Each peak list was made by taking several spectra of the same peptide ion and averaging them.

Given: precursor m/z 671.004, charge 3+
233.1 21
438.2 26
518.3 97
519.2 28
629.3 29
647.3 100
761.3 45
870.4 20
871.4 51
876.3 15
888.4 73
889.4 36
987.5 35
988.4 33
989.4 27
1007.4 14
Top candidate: SNQYETTSLVQIEGVNTK
Probability correct: 60%
Close rivals: none of these [40%]
Marked peaks: y5 at 518.3; y5 13C at 519.2; y6-H2O at 629.3; y6 at 647.3; y8-H2O at 870.4; y8-NH3 at 871.4; y8 at 888.4; y8 13C at 889.4; y9 at 987.5; b9-NH3 at 1007.4

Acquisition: Organism(s): Zea mays. Spectra were acquired by HCD fragmentation. Fragment tolerance: 0.5 m/z.